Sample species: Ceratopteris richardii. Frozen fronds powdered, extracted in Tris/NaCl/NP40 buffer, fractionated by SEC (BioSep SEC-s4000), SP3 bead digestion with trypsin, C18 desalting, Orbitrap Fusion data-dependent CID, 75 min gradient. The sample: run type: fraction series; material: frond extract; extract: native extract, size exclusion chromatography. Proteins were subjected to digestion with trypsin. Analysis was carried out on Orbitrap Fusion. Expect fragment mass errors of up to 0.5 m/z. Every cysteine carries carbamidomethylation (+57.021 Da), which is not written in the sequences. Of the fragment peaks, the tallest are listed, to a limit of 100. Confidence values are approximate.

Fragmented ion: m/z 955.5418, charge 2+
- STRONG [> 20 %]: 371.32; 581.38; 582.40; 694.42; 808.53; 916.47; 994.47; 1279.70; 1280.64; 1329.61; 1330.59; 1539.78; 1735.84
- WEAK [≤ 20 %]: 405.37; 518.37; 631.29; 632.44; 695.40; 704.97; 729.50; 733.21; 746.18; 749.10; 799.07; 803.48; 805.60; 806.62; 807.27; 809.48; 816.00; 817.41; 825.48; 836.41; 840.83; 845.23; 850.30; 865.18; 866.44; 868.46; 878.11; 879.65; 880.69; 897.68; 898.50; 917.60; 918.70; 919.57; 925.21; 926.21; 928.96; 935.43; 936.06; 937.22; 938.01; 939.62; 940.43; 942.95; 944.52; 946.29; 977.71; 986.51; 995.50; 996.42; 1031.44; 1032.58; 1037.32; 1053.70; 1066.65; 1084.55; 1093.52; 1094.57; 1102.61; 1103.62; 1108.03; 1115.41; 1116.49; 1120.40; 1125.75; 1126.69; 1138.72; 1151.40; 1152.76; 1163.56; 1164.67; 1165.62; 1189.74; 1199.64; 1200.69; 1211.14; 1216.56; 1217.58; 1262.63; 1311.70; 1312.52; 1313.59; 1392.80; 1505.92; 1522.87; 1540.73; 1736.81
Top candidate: IYQLIDAVDANIPIPVR 0.99
Mods: none
Formula: C88H144N22O25
Backbone bonds with an ion: 12 of 16
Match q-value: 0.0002
Residues whose order the peaks leave open: I1-Q3, P13-I14, P15-V16
Annotation: 371.32: y(3); 581.38: y(5); 694.42: y(6); 808.53: y(7); 879.65: y(8); 994.47: y(9); 1093.52: y(10); 1164.67: y(11); 1279.70: y(12); 1392.80: y(13); 1505.92: y(14); 405.37: b(3); 518.37: b(4); 631.29: b(5); 746.18: b(6); 817.41: b(7); 916.47: b(8); 1031.44: b(9); 1102.61: b(10); 1216.56: b(11); 1329.61: b(12); 1539.78: b(14); 1735.84: b(16); 1262.63: y(12)-17; 729.50: b(6)-17; 898.50: b(8)-18; 1084.55: b(10)-18; 1199.64: b(11)-17; 1311.70: b(12)-18; 1312.52: b(12)-17; 1522.87: b(14)-17; 582.40: y(5) isotope; 632.44: b(5) isotope; 695.40: y(6) isotope; 809.48: y(7) isotope; 880.69: y(8) isotope; 917.60: b(8) isotope; 995.50: y(9) isotope; 1094.57: y(10) isotope; 1103.62: b(10) isotope; 1165.62: y(11) isotope; 1217.58: b(11) isotope; 1280.64: y(12) isotope; 1313.59: b(12)-17 isotope; 1330.59: b(12) isotope; 1540.73: b(14) isotope; 1736.81: b(16) isotope